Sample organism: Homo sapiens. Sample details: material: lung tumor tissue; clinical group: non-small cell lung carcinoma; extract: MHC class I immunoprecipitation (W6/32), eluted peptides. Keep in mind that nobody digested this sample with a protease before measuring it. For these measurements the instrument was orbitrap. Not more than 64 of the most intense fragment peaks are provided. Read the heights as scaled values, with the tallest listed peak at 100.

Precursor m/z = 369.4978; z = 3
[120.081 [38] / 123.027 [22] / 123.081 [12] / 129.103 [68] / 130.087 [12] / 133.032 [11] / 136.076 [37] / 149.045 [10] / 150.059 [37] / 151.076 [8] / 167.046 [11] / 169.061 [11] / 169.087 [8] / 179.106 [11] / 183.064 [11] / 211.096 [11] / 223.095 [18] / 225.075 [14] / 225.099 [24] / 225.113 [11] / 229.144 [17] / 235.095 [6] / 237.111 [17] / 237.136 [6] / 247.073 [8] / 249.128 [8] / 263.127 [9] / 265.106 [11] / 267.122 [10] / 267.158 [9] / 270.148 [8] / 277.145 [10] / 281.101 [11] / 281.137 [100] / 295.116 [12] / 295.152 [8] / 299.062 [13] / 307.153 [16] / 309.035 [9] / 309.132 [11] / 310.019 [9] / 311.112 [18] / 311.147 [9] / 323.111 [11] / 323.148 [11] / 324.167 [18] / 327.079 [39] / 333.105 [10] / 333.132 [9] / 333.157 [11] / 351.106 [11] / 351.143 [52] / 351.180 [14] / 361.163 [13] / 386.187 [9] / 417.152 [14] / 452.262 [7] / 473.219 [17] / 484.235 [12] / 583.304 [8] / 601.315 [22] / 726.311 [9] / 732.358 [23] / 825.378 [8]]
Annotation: 150.059: y1 +M | 249.128: y2 +V | 386.187: y3 +H | 473.219: y4 +S | 237.111: y4^2+ | 601.315: y5 +K | 732.358: y6 +M | 583.304: y5-18
Peptide: NEMMKSHVM, 0.90
Modified residues: none | Share of listed intensity explained: 14% | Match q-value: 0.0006 | Taxon: Homo sapiens | Neutral mass: 1105.472 Da | Order not shown by the fragments: N1-M3